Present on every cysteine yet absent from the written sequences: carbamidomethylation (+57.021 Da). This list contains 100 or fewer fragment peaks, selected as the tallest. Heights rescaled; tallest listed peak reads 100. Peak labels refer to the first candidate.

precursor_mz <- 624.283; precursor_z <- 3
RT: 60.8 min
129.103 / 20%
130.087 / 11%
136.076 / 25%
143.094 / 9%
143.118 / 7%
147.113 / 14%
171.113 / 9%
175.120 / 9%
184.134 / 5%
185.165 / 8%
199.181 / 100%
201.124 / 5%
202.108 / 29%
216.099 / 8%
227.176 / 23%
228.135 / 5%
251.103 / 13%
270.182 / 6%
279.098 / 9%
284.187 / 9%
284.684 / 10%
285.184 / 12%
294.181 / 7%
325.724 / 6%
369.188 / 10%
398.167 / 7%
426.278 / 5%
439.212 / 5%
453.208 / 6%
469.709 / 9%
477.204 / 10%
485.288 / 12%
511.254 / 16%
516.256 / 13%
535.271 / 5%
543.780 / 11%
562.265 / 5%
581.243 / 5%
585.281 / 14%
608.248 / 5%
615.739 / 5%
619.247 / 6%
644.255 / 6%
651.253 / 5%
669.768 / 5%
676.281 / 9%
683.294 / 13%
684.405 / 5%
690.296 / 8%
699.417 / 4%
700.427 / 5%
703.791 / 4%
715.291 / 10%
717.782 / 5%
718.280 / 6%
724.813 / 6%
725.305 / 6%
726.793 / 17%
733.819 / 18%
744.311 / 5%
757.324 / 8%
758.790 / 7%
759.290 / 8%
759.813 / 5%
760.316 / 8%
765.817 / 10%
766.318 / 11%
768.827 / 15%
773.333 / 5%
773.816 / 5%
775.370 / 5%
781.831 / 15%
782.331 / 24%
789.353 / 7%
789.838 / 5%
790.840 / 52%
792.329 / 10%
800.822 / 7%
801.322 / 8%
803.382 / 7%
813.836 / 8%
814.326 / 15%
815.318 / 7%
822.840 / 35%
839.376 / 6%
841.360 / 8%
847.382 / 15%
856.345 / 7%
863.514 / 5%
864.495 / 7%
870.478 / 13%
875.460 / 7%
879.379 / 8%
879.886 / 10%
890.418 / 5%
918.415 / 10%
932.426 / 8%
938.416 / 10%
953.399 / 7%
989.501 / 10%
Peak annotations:
mz,ion
147.113,y1+ +K
294.181,y2+ +F
803.382,y6+
615.739,y9++ +PE[+37.9469]Y
715.291,y12++ +GAA
765.817,y13++ +T
822.840,y14++ +N
879.379,y15++ +I
227.176,b2+ +LI
129.103,y1-H2O+
130.087,y1-NH3+
683.294,y12-CH4SO++
733.819,y13-CH4SO++
790.840,y14-CH4SO++
813.836,y14-H2O++
814.326,y14-NH3++
847.382,y15-CH4SO++
199.181,a2+
136.076,Y immonium
766.318,y13++ 13C
879.886,y15++ 13C
Best candidate: LINTGAAPEYM[+15.9949]AYQFK and a calcium ion in place of two protons (+37.947 Da), position not fixed by the fragments, 0.90
From protein: Glyceraldehyde-3-phosphate dehydrogenase (GAP, D7FSU9)
Organism: Ectocarpus siliculosus
Neutral mass: 1869.827 Da

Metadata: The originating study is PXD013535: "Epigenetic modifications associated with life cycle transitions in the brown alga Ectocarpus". The biological source of the sample is Ectocarpus siliculosus. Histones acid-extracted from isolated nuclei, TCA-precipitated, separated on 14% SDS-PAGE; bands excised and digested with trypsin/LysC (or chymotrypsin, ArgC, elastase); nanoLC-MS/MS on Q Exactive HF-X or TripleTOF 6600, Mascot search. Recorded for this sample: strain: Ec32; material: histones from isolated nuclei; extract: acid-extracted histones, SDS-PAGE gel band, protease digest. enzyme=trypsin. Mass spectrometer Q Exactive HF-X, fragmentation HCD.